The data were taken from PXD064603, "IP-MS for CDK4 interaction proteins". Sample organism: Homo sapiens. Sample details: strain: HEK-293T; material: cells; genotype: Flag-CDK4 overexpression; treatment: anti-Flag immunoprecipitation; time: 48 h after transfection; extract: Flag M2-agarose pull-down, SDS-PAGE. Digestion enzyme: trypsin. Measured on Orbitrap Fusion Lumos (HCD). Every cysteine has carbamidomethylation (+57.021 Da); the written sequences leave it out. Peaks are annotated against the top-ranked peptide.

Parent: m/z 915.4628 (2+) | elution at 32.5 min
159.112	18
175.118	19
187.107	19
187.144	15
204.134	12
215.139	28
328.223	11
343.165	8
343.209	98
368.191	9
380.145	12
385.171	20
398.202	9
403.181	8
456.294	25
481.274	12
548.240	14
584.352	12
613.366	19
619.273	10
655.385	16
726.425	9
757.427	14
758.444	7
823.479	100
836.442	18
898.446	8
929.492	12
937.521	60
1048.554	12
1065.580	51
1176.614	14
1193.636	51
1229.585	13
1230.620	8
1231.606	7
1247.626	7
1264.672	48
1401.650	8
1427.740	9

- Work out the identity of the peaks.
  y1 +R 175.118
y3 +PA 343.209
y4 +I 456.294
y5 +Q 584.352
y6 +A 655.385
y7 +A 726.425
y8 +P 823.479
y9 +N 937.521
y10 +Q 1065.580
y11 +Q 1193.636
y12 +A 1264.672
y13 +Y 1427.740
b2 +SV 187.107
b4 +TD 403.181
y10-NH3 1048.554
y11-NH3 1176.614
b4-H2O 385.171
b6-H2O 619.273
a2 159.112
internal PAAQ 368.191
internal TDY 380.145
internal PAAQI 481.274

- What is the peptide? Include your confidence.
  SVTDYAQQNPAAQIPAR (0.99)

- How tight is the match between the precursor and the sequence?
  The calculated m/z is 915.4607, so the error is +2.3 ppm.

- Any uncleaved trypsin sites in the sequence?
  No, none.